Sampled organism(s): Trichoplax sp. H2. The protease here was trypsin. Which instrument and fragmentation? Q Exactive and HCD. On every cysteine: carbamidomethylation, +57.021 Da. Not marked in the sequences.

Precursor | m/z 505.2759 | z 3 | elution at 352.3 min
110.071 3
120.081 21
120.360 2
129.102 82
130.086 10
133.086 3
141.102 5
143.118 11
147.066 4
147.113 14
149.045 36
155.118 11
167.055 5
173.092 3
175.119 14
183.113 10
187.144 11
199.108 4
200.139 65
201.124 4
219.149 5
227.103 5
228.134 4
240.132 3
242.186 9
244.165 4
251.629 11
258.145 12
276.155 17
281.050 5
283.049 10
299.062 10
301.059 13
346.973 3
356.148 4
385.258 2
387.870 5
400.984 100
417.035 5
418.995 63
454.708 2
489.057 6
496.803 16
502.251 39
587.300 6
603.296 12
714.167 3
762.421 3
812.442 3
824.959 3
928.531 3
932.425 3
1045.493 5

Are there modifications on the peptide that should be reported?
No, none to report.

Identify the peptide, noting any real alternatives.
{"NIIKIDDVTPEEK": 0.99}

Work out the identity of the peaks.
ion	m/z
y1+	147.113
y2+	276.155
y4+	502.251
y4++	251.629
y5+	603.296
y8+	932.425
y9+	1045.493
y10++	587.300
b2+	228.134
b7+	812.442
y1-H2O+	129.102
y1-NH3+	130.086
y2-H2O+	258.145
a2+	200.139
internal-PEE	356.148

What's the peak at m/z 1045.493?
Peak at m/z 1045.493, assigned y9+: the last 9 residues (IDDVTPEEK), charge 1+.

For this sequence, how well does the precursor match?
Computed m/z 505.2751, giving +1.5 ppm error.

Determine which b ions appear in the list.
b2 and b7.